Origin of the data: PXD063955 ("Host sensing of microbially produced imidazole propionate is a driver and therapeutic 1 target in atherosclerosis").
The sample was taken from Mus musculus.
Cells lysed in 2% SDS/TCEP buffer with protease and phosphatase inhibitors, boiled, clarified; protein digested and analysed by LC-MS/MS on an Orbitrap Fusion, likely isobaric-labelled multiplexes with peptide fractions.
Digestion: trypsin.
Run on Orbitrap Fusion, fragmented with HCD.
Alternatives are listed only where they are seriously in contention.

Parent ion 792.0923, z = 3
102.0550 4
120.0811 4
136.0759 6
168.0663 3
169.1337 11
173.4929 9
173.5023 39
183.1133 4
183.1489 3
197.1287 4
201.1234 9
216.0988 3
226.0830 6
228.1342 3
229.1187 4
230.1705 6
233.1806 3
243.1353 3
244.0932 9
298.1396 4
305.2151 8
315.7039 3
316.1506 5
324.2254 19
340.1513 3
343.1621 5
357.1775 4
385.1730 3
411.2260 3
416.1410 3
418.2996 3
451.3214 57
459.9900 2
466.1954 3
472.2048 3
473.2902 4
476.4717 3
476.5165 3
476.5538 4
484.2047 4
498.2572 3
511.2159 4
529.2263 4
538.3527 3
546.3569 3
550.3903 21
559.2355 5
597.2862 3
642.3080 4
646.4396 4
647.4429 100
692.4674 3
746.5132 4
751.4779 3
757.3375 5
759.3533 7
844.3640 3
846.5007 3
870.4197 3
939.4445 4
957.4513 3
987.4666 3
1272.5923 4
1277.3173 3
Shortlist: {"LDGNELDLSLSDLNEVPVK[+304.2071]": "confident, 98%"}
Molecular formula: C97[13C]7H173N23[15N]2O37 | Calculated mass: 2373.2600 Da | Precursor mass error: -2.1 ppm | Intensity explained: 67% | Bond coverage: 11 of 18 | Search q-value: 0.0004 | Order not shown by the fragments: L1-D2, G3-E5, L10-D12, L13-E15
Identified fragments: imm. E = 102.0550, int. VP-CO = 169.1337, int. VP = 197.1287, a2 = 201.1234, int. NE-CO = 216.0988, int. NE-H2O = 226.0830, int. LN = 228.1342, b2 = 229.1187, int. EL = 243.1353, int. NE = 244.0932, int. DLS-H2O = 298.1396, cleaved tag = 305.2151, int. DLS = 316.1506, y3^2+ = 324.2254, int. DLN = 343.1621, int. NEL = 357.1775, int. DGNE = 416.1410, y1 = 451.3214, int. NELD = 472.2048, b5-H2O = 511.2159, b5 = 529.2263, y2 = 550.3903, b6 = 642.3080, y3 = 647.4429, y4 = 746.5132, b7 = 757.3375, b8 = 870.4197, b9-H2O = 939.4445, b9 = 957.4513, b12 = 1272.5923